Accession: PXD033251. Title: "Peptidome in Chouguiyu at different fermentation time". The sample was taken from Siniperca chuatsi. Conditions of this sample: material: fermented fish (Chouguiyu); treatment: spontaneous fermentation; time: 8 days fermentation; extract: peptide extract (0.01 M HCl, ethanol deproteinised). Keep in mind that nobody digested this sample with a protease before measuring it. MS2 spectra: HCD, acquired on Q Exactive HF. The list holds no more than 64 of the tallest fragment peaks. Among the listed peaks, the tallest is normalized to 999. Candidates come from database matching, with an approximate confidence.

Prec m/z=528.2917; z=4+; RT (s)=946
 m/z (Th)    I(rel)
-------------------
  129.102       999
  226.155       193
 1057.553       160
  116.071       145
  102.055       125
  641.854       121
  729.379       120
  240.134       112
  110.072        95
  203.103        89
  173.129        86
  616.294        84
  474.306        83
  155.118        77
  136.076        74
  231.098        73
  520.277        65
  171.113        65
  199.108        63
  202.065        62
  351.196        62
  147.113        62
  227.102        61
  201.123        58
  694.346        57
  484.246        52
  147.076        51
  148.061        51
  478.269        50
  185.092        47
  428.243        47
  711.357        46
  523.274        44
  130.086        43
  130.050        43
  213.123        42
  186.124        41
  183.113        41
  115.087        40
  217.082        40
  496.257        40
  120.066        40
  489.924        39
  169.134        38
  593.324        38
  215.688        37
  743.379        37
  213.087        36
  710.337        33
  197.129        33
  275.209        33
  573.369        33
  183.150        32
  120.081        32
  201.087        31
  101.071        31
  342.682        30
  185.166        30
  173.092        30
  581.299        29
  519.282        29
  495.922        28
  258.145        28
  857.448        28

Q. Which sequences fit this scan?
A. TEKEQIVPKPEEEVAQKK (confidence 0.99)

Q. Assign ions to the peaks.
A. y1-H2O at 129.102; y9 at 1057.553; immonium E at 102.055; y11++ at 641.854; b6 at 729.379; a2 at 203.103; b5 at 616.294; y4 at 474.306; b2 at 231.098; y9-H2O++ at 520.277; y1 at 147.113; y11+++ at 428.243; y1-NH3 at 130.086; y10++ at 593.324; b2-H2O at 213.087; internal-PKPEEE at 710.337; y2 at 275.209; y5 at 573.369; immonium Q at 101.071

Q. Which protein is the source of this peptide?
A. Large ribosomal subunit protein uL22 (Q2KL13), residues 104 to 121.

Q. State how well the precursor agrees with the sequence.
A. The computed m/z is 528.2902; the error is therefore +2.8 ppm.

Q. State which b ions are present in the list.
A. b2, b5 and b6.